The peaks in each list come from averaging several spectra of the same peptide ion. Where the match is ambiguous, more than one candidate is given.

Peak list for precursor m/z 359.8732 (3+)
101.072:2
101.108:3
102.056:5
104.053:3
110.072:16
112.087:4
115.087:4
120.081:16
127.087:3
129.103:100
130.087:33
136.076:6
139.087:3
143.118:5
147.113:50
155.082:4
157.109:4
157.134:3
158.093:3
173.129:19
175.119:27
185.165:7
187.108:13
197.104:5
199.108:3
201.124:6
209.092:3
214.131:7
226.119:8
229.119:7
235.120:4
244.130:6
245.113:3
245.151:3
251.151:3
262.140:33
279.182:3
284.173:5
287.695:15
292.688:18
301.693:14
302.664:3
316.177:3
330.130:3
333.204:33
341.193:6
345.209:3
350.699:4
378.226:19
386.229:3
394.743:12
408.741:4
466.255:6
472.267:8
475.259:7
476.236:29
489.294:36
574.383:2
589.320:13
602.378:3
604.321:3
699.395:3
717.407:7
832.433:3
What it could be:
#1 RGFKLDVDK (confidence 0.99)
Chemical formula: C48H80N14O14 | Monoisotopic mass: 1076.5978 Da | Bonds covered: 6 of 8 | From protein: Serine--tRNA ligase (serS, P0A8L1) | Order taken from the database: R1-G2, F3-K4
Labelled peaks: 101.108: imm. K, 112.087: imm. R-NH3, 120.081: imm. F, 129.103: y1-H2O, 130.087: y1-NH3, 147.113: y1, 197.104: b2-NH3, 201.124: internal LD-CO, 214.131: b2, 229.119: internal LD, 244.130: y2-H2O, 245.113: y2-NH3, 245.151: b4++, 262.140: y2, 292.688: b5-H2O++, 301.693: b5++, 330.130: internal DVD, 333.204: a3, 408.741: b7++, 466.255: b8++, 472.267: b4-NH3, 476.236: y4, 489.294: b4, 574.383: a5, 589.320: y5, 602.378: b5, 699.395: b6-H2O, 717.407: b6

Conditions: The sample analysed here came from Escherichia coli. The data were collected using HCD fragmentation.